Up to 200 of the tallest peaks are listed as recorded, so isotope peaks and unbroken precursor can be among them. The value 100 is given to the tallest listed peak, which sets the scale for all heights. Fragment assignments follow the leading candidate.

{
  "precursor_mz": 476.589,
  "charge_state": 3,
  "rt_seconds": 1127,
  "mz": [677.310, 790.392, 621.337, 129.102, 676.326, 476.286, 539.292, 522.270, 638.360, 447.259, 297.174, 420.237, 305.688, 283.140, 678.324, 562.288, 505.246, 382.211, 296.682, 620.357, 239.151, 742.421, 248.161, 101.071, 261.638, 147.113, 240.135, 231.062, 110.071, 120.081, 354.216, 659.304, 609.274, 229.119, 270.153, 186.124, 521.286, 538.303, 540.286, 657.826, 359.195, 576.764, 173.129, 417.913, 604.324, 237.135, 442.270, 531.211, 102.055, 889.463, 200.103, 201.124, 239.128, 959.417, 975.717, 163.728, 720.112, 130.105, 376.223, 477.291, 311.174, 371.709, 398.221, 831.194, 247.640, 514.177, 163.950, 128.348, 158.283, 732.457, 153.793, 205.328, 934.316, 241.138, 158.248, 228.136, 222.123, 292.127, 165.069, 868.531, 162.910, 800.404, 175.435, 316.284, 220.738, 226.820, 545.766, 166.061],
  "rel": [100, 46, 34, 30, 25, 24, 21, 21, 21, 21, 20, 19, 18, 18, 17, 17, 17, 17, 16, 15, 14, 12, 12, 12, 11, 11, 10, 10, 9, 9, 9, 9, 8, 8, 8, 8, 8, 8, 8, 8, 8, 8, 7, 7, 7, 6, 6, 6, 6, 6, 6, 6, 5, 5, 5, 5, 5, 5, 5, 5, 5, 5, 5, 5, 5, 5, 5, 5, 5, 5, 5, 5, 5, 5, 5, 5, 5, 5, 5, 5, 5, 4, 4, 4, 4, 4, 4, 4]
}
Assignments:
- y1+ +K, 147.11
- y2+ +T, 248.16
- y3+ +Q, 376.22
- y4+ +A, 447.26
- y5+ +D, 562.29
- y6+ +N[+0.9840], 677.31
- y7+ +L, 790.39
- y8+ +V, 889.46
- b3+ +QKP, 354.22
- b5+ +AN, 539.29
- b5++, 270.15
- b6+ +V, 638.36
- y1-H2O+, 129.10
- y3-NH3+, 359.20
- y6-H2O+, 659.30
- b2-H2O+, 239.15
- b2-NH3+, 240.14
- b2-H2O++, 120.08
- b5-H2O+, 521.29
- b5-NH3+, 522.27
- b5-NH3++, 261.64
- b6-H2O+, 620.36
- b6-NH3+, 621.34
- b6-NH3++, 311.17
- a1+, 101.07
- internal AQ, 200.10
- internal LN[+0.9840]-CO, 201.12
- internal LN[+0.9840], 229.12
- internal N[+0.9840]D, 231.06
- internal PAN, 283.14
- internal PANV, 382.21
- y1-H2O+ M+1, 130.11
Top candidate: QKPANVLN[+0.9840]DAQTK
Chance of being right: 99%
Also possible: none in contention
Matched intensity: 55%; Bond coverage: 9 of 12; Taxon: Homo sapiens; Neutral mass: 1426.745 Da; Stretches of unproven order: Q1-P3, A4-N5

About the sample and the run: Sample source (organism): Homo sapiens. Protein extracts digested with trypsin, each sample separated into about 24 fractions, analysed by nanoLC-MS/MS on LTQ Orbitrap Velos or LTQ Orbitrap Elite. Peptides were produced with trypsin as the protease. MS2 fragmentation method: HCD.